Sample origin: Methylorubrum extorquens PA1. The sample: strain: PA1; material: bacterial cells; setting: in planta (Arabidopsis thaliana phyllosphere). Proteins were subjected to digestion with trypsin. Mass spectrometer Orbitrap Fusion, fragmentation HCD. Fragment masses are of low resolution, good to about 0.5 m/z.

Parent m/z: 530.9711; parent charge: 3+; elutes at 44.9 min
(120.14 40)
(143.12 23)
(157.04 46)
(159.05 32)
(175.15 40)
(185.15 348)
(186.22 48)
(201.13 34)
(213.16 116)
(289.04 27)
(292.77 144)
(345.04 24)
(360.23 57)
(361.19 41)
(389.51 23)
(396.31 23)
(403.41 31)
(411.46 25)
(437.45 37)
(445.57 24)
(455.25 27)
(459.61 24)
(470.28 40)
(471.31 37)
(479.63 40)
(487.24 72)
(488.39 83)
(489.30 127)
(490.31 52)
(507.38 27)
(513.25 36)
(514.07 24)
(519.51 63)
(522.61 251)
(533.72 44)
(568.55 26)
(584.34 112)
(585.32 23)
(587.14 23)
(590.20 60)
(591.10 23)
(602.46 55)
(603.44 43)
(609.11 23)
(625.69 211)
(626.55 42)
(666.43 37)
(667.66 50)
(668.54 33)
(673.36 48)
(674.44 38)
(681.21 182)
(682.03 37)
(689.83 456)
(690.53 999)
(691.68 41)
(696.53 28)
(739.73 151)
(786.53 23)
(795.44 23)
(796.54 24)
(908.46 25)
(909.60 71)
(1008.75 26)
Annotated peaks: y1+ +R at 175.15 | y5+ at 487.24 | y6+ +P at 584.34 | y6++ at 292.77 | y9+ +PEV at 909.60 | y12++ +AIR at 625.69 | y13++ +E at 689.83 | y14++ +V at 739.73 | b2+ +LV at 213.16 | b8+ at 908.46 | a2+ at 185.15 | y13-H2O++ or y13-NH3++ at 681.21 | y6+ iso1 at 585.32
Proposed peptide: LVEAIRPEVPGGTPR, probability 99%
Mass error: +1.6 ppm | Bonds covered: 8 of 14 | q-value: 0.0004 | Observed mass: 1589.891 Da